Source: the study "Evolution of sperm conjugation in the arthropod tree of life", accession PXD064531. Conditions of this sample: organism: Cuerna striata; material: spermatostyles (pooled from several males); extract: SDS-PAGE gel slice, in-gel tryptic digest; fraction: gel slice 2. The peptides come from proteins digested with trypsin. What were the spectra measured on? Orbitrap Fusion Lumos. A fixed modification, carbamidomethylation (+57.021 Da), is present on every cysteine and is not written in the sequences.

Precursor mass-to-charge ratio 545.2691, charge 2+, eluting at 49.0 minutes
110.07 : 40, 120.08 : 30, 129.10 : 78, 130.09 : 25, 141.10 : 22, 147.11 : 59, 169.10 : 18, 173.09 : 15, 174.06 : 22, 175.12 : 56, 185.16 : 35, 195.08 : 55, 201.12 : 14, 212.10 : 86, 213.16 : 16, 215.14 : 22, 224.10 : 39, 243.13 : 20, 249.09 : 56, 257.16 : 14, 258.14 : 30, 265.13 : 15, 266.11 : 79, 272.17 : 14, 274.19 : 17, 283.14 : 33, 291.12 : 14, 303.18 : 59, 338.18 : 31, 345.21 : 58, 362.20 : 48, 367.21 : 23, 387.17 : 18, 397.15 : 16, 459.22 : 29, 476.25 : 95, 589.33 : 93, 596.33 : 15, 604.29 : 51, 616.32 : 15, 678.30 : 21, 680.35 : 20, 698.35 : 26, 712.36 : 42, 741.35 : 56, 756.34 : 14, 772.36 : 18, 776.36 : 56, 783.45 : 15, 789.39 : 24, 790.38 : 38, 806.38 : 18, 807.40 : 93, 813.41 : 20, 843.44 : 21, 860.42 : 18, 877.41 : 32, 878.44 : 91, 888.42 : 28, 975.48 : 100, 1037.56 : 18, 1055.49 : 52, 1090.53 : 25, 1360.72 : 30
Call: NPAW[Dioxidation]LNSQK [90%]
PTMs: dioxidation on W4
Molecular formula: C47H72N14O16
Precursor mass error: -1.3 ppm
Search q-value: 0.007
From protein: Hemocyanin/hexamerin middle domain-containing protein (g.21749, A0A1B6FNL6)
Protein positions: 255-263
Measured neutral mass: 1088.524 Da
Stretches of unproven order: S7-Q8
Fragment matches:
110.07 : 40 none, 120.08 : 30 none, 129.10 : 78 y1-H2O, 130.09 : 25 y1-NH3, 141.10 : 22 internal PA-CO, 147.11 : 59 y1, 169.10 : 18 internal PA, 173.09 : 15 none, 174.06 : 22 none, 175.12 : 56 none, 185.16 : 35 none, 195.08 : 55 b2-NH3, 201.12 : 14 none, 212.10 : 86 b2, 213.16 : 16 none, 215.14 : 22 none, 224.10 : 39 none, 243.13 : 20 none, 249.09 : 56 none, 257.16 : 14 y2-H2O, 258.14 : 30 y2-NH3, 265.13 : 15 b3-H2O, 266.11 : 79 b3-NH3, 272.17 : 14 none, 274.19 : 17 none, 283.14 : 33 b3, 291.12 : 14 none, 303.18 : 59 none, 338.18 : 31 none, 345.21 : 58 none, 362.20 : 48 y3, 367.21 : 23 none, 387.17 : 18 internal PAW[Dioxidation], 397.15 : 16 none, 459.22 : 29 y4-NH3, 476.25 : 95 y4, 589.33 : 93 y5, 596.33 : 15 none, 604.29 : 51 none, 616.32 : 15 none, 678.30 : 21 none, 680.35 : 20 none, 698.35 : 26 none, 712.36 : 42 none, 741.35 : 56 none, 756.34 : 14 none, 772.36 : 18 none, 776.36 : 56 none, 783.45 : 15 none, 789.39 : 24 y6-H2O, 790.38 : 38 y6-NH3, 806.38 : 18 none, 807.40 : 93 y6, 813.41 : 20 none, 843.44 : 21 none, 860.42 : 18 y7-H2O, 877.41 : 32 none, 878.44 : 91 y7, 888.42 : 28 none, 975.48 : 100 y8, 1037.56 : 18 none, 1055.49 : 52 none, 1090.53 : 25 none, 1360.72 : 30 none